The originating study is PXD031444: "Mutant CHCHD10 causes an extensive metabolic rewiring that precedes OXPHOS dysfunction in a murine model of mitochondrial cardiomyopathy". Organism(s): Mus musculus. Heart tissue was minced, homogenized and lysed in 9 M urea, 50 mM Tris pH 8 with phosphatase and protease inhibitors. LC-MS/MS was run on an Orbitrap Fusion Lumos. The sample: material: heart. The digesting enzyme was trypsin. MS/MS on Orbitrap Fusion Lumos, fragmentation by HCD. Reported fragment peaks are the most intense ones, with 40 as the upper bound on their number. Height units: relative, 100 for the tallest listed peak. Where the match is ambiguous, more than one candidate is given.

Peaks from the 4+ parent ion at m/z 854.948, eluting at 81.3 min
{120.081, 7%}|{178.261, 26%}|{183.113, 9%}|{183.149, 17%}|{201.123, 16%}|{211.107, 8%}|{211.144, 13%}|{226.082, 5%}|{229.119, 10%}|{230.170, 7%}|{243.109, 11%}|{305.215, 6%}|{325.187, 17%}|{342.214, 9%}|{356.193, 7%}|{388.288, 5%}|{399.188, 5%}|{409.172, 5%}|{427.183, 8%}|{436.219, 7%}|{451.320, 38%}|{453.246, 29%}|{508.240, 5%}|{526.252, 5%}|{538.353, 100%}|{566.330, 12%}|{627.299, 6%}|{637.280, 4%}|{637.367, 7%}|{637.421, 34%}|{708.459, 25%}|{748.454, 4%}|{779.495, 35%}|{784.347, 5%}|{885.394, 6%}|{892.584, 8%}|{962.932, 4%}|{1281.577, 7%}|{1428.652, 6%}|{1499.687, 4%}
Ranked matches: {"EVESVTPEHC(+57.02)IFASNTSALPINQIAAVSK(+304.21)": "good"}
Mods: carbamidomethylation on C10 and a TMTpro tag on K29 | Elemental formula: C143[13C]7H243N37[15N]2O49S | Cleavages seen: 10 of 28 | Species: Mus musculus
Interpreted peaks: {"120.081": "F immonium", "183.149": "int. LP-CO", "201.123": "a2", "211.107": "b2-H2O", "211.144": "int. LP", "229.119": "b2", "243.109": "int. NQ", "305.215": "tag ion", "325.187": "int. PIN", "356.193": "int. INQ", "427.183": "b4-H2O", "451.320": "y1", "453.246": "int. PINQ", "526.252": "b5-H2O", "538.353": "y2", "566.330": "int. PINQI", "627.299": "b6-H2O", "637.280": "int. PEHC(+57.02)I", "637.367": "int. PINQIA", "637.421": "y3", "708.459": "y4", "779.495": "y5", "784.347": "int. PEHC(+57.02)IF", "892.584": "y6", "1281.577": "b11", "1428.652": "b12", "1499.687": "b13"}